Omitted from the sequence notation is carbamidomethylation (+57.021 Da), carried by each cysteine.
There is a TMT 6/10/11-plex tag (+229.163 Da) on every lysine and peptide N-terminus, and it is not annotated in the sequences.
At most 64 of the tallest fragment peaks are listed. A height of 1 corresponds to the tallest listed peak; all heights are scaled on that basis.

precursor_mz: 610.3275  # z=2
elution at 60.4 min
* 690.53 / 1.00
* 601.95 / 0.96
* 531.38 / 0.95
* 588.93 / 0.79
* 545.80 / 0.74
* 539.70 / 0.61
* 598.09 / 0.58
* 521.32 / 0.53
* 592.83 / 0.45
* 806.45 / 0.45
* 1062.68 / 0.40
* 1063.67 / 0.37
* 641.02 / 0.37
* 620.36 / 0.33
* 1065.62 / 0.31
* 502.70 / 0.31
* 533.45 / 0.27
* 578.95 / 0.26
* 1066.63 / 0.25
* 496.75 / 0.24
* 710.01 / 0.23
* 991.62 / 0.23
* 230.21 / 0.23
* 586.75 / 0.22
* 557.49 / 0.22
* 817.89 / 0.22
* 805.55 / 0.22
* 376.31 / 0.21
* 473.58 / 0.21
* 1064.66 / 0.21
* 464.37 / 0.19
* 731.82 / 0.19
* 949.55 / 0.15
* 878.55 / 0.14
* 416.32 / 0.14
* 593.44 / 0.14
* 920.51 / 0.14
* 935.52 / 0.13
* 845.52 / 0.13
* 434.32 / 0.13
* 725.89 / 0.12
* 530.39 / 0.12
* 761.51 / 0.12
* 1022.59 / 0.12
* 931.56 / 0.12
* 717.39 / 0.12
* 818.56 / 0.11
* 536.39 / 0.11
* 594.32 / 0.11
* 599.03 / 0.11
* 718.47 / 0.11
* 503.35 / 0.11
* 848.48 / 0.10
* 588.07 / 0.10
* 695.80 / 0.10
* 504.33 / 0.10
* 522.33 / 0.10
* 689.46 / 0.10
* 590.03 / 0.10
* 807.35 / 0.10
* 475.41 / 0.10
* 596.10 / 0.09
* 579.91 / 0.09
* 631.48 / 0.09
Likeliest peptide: AAMWASTPR
Match probability: 0.90
PTMs: only the fixed ones | Matched intensity: 9% | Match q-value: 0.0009 | Protein match: Ribonucleoprotein PTB-binding 1 (RAVER1, Q8IY67) | Protein positions: 588-596 | Taxon: Homo sapiens | Observed mass: 1218.640 Da | Order not shown by the fragments: A1-A2, A5-R9
Annotation: a(3) at 475.41; b(3) at 503.35; y(5) at 531.38; b(4) at 689.46; y(6) at 717.39; y(7) at 848.48

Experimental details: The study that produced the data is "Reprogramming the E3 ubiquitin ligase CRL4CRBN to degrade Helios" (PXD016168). Sample source (organism): Homo sapiens. Recorded for this sample: run type: fraction series; strain: Jurkat; material: cells; health: T-cell acute lymphoblastic leukemia cell line; time: 4 hours; tmt channels: vehicle (DMSO) x3, ALV1 1 µM, ALV2 1 µM; fraction: 13. The protein sample was treated with trypsin for digestion. For these measurements the instrument was Orbitrap Fusion Lumos and fragmentation was done by CID. Fragments were measured at unit resolution, so match them within 0.5 m/z.